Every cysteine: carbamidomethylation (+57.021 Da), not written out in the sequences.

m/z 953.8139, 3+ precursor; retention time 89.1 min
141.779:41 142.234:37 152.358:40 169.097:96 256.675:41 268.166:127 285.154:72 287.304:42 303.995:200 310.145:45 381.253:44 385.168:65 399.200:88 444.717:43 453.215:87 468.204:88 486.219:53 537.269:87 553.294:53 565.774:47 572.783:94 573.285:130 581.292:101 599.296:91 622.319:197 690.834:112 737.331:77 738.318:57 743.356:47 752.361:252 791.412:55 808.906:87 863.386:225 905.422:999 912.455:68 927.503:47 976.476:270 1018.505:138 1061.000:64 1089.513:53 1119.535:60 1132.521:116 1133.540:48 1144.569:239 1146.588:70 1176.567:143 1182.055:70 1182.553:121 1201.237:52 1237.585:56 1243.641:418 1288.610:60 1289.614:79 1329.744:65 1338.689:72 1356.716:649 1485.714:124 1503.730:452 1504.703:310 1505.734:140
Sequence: EREYLGDLPAVLPTEGTLPATSN(+0.98)EASK - 80%
Neutral mass: 2858.420 Da
Explained peaks: 905.42 (y(9)); 1356.72 (b(12)); 1503.73 (y(15)); 1243.64 (b(11)); 976.48 (b(8)); 752.36 (y(15)++); 1144.57 (b(10)); 863.39 (b(7)); 622.32 (b(11)++); 1176.57 (y(12)); 1018.51 (y(10)); 573.29 (b(10)++ M+1); 268.17 (int PAV); 1485.71 (y(15)-H2O); 169.10 (int PA); 572.78 (b(10)++); 537.27 (b(9)++); 808.91 (y(16)++); 453.22 (y(9)++); 1289.61 (y(13)-NH3 M+1); 737.33 (y(7)); 1338.69 (b(12)-H2O); 912.46 (b(17)-H2O++); 385.17 (int PTEG); 1119.54 (y(11)); 1288.61 (y(13)-NH3); 486.22 (int PTEGT); 743.36 (y(15)-H2O++)

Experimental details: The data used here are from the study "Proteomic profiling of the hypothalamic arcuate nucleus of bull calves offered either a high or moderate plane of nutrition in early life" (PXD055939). The sample comes from Bos taurus. Proteins were proteolysed with trypsin. The spectra come from Q Exactive HF, and fragmentation was by HCD.